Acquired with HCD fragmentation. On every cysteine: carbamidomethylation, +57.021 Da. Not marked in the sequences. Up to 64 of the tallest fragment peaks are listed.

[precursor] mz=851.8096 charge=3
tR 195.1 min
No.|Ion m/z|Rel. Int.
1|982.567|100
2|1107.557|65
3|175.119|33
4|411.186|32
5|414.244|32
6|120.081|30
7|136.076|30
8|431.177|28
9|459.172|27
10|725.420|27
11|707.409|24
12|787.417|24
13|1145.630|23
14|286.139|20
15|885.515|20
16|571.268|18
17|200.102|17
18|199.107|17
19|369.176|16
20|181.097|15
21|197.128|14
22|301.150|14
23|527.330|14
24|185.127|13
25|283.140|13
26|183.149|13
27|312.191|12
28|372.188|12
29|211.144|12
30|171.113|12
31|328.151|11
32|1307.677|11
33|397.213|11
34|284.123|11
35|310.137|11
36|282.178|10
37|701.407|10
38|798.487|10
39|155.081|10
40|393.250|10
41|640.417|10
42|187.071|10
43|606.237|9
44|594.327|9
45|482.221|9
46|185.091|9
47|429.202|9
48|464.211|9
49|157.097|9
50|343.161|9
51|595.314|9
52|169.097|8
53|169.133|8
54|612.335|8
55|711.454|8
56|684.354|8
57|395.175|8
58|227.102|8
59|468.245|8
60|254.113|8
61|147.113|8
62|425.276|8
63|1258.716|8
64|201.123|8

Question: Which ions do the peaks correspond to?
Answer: 136.076 is imm(Y), 157.097 is int PS-28, 169.097 is int PA, 171.113 is int TP-28, 175.119 is y_1, 181.097 is int TP-18, 183.149 is int IP-28, 185.091 is int PS, 185.127 is int AL, 199.107 is int TP, 200.102 is b_2, 211.144 is int IP, 283.140 is b_3-18, 284.123 is b_3-17, 301.150 is b_3, 310.137 is int PTE-18, 312.191 is int PTL, 328.151 is int PTE, 343.161 is int PSSA, 414.244 is y_4, 425.276 is int PTLI, 482.221 is b_5-17, 527.330 is y_5, 571.268 is int PTETAA, 594.327 is b_6-18, 595.314 is b_6-17, 612.335 is b_6, 640.417 is y_6, 707.409 is b_7-18, 711.454 is y_7, 725.420 is b_7, 798.487 is y_8, 885.515 is y_9, 982.567 is y_10, 1145.630 is y_11, 1258.716 is y_12

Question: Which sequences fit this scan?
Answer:
* QATPTLIPTETAALYPSSALLPAAR	very strong, 99%

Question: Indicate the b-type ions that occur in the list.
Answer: b2, b3, b6 and b7.